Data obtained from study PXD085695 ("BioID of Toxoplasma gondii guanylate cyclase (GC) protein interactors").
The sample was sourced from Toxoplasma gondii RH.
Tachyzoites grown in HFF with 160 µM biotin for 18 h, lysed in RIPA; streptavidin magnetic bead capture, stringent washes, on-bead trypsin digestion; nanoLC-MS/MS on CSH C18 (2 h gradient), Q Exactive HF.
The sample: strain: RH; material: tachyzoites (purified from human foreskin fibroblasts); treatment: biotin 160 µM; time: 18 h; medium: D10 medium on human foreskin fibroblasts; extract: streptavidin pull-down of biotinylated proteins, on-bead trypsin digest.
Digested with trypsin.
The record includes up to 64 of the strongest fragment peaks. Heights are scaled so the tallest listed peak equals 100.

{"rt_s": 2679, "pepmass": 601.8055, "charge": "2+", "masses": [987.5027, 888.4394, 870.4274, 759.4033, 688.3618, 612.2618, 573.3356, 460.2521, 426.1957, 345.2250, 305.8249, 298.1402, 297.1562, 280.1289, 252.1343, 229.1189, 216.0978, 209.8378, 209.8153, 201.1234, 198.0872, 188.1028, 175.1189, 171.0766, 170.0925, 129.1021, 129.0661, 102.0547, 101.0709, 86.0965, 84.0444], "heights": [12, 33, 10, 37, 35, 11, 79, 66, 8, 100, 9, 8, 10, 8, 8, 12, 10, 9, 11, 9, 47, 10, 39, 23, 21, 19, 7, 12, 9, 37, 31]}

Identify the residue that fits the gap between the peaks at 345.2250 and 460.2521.
The match is aspartate (D): gap 115.0271, residue mass 115.0269.

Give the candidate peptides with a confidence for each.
{"AGEVSADLDGLR": "secure"}

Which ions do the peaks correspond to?
84.0444 (Imm-E-H2O), 86.0965 (Imm-L/I), 101.0709 (a2), 102.0547 (Imm-E), 129.0661 (b2), 175.1189 (y1), 201.1234 (int(EV-CO)), 229.1189 (int(EV)), 345.2250 (y3), 426.1957 (b5-H2O), 460.2521 (y4), 573.3356 (y5), 612.2618 (b7-H2O), 688.3618 (y6), 759.4033 (y7)

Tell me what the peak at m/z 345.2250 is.
m/z 345.2250 is labelled y3, which refers to the last 3 residues (GLR), charge 1+.

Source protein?
DNA topoisomerase 2 (TGVEG_297780, V5B218), residues 1142 to 1153 (shared; other genes: 1).